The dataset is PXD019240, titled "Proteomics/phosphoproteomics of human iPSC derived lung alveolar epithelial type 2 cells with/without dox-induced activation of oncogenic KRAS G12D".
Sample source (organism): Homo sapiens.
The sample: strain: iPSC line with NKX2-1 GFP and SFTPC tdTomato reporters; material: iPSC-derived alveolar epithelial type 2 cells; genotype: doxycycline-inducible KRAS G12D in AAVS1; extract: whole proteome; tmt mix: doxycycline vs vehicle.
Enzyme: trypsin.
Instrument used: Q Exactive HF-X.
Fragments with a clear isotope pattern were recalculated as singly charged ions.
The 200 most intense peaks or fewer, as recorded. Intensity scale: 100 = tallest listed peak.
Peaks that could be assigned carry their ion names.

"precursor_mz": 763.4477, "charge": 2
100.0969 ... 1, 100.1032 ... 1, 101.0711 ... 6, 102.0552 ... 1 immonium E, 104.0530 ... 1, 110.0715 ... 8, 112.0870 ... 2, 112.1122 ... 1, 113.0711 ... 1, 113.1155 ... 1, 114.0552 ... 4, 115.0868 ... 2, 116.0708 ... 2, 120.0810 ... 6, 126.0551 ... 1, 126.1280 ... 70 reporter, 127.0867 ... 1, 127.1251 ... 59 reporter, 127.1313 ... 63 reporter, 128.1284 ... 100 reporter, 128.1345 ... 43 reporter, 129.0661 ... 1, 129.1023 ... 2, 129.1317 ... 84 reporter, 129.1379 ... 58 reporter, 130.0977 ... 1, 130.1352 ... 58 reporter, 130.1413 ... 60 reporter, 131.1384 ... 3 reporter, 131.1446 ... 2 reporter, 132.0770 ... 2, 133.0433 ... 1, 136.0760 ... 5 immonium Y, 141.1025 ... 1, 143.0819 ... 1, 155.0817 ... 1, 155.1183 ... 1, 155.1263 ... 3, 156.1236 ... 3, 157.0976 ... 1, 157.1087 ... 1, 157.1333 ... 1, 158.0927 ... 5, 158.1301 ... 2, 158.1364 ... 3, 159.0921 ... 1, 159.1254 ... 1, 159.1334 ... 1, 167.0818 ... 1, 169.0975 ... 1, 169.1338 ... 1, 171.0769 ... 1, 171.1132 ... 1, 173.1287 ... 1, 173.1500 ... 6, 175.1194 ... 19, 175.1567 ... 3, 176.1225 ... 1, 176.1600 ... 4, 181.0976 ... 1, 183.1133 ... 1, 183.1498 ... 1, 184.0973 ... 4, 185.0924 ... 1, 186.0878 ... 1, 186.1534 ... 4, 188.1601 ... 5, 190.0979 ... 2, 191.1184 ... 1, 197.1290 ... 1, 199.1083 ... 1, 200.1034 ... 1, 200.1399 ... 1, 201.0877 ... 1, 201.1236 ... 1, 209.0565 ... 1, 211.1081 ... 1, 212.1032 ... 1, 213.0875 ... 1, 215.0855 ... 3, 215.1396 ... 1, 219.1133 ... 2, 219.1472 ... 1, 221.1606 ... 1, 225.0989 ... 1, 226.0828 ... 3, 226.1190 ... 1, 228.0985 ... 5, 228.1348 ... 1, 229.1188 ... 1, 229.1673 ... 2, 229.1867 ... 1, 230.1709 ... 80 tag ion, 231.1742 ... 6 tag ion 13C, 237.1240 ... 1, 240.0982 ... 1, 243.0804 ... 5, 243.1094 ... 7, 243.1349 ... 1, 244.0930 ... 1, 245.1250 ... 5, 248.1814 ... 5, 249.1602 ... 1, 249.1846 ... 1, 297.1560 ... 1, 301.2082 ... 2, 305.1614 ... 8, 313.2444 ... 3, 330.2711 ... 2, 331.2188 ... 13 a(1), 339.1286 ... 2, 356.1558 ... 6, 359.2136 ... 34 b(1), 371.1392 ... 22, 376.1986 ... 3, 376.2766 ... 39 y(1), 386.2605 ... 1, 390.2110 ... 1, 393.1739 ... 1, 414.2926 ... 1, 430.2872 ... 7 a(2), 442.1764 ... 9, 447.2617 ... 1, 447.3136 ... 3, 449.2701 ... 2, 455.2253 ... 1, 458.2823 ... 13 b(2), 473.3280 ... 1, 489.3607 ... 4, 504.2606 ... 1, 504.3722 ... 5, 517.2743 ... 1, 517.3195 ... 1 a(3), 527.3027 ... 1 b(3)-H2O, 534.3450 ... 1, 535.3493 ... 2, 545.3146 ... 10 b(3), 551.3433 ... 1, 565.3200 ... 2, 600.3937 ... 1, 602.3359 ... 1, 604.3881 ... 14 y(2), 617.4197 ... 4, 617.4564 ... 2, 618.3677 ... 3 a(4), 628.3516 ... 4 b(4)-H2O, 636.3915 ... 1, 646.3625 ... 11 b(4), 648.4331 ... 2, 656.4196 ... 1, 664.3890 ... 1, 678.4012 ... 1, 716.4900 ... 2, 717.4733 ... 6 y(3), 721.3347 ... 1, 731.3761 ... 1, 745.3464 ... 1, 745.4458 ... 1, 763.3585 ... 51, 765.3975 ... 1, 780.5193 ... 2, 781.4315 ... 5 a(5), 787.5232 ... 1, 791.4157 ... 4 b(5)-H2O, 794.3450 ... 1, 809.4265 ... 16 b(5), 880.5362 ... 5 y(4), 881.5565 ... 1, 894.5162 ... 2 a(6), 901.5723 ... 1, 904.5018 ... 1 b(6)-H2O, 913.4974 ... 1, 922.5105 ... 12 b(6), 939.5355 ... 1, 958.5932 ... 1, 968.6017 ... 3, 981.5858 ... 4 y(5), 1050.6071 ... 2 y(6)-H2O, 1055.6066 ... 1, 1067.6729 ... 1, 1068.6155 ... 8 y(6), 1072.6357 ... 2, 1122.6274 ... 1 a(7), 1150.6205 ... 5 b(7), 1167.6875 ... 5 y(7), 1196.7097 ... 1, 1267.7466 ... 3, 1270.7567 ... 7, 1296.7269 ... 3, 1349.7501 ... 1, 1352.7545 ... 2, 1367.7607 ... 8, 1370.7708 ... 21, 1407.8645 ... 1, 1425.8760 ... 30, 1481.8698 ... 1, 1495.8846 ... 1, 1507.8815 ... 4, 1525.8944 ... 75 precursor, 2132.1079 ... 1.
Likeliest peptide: [TMT6plex]-EVSTYIK[Succinyl]K[TMT6plex]
How sure: 90%
Chemical formula: C64[13C]8H118N12[15N]2O21 | Share of listed intensity explained: 70% | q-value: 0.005 | Residues the ladder does not order: none